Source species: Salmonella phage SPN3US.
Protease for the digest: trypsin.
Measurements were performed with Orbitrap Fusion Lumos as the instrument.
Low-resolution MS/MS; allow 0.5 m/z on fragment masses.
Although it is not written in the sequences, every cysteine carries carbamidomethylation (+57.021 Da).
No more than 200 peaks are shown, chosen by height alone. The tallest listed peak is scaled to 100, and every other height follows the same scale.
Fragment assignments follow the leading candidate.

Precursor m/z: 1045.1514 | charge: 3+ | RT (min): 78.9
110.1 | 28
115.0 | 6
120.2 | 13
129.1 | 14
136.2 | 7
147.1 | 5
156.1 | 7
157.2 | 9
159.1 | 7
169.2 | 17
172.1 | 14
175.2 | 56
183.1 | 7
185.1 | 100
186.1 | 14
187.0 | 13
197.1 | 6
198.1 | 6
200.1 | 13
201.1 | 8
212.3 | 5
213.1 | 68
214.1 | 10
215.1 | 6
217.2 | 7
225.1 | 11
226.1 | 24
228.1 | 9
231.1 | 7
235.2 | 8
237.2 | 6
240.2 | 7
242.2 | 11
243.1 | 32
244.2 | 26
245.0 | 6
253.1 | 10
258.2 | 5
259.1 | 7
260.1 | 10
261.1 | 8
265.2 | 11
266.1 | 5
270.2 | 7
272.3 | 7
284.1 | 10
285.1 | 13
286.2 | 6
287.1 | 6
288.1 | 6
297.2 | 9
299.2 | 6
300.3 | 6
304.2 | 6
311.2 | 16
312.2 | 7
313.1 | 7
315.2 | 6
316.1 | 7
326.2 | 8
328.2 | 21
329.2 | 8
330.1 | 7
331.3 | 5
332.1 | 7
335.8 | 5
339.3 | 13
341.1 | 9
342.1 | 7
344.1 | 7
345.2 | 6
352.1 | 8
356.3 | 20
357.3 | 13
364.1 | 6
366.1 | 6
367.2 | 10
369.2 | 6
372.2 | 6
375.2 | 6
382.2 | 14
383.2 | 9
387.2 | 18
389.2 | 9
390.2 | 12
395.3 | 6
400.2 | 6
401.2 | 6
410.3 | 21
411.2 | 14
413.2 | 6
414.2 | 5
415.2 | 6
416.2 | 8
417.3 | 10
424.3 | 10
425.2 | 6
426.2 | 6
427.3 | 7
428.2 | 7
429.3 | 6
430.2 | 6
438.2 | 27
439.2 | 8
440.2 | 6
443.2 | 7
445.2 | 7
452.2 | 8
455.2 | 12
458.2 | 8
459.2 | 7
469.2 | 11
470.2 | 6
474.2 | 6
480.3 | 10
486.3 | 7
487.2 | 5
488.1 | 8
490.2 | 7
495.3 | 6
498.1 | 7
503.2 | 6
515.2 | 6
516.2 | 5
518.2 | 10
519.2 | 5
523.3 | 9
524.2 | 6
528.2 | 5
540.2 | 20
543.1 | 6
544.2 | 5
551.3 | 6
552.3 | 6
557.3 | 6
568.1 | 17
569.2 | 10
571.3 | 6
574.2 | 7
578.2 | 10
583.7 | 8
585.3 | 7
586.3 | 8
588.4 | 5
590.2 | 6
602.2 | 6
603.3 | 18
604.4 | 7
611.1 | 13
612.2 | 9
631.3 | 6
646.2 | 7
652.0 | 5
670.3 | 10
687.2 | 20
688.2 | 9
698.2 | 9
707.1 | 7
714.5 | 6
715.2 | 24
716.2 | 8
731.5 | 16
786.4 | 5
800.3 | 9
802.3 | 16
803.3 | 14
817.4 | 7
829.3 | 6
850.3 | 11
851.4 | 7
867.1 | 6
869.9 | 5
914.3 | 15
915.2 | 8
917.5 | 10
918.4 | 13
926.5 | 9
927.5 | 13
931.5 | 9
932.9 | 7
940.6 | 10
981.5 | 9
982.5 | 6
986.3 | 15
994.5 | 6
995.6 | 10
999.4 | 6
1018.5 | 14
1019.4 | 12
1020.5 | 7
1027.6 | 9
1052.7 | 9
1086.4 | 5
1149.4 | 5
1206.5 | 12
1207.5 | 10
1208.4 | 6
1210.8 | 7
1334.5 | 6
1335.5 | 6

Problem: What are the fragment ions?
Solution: a2 (185.1); b2 (213.1); y1 (175.2); Imm-H (110.1); b5-17 (438.2); b7 (715.2); y4 (603.3); b6 (568.1); y6 (802.3); y5 (731.5); y8 (1018.5); Imm-F (120.2); y10 (1206.5); b5 (455.2); b3 (284.1); y10 iso1 (1207.5); y3 (417.3); y7 (931.5); y15^2 (926.5); b4 (341.1); y17^2 (1052.7); y4-17 (586.3); b7 iso1 (716.2); b5-17 iso1 (439.2); y4 iso1 (604.4); Imm-Y (136.2); Imm-W (159.1); y2 (304.2); y9 (1149.4)

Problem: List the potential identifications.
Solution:
  VLAGNLFGEEDHPQYEQGMSEAQWIER 99%

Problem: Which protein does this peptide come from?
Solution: Putative virion structural protein 23 (SPN3US_0245, G5DEY8), residues 66 to 92.

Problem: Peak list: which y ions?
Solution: y1, y2, y3, y4, y5, y6, y7, y8, y9, y10, y15 and y17.

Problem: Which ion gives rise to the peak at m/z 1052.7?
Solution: m/z 1052.7 = y17^2; the last 17 residues (DHPQYEQGMSEAQWIER), charge 2+.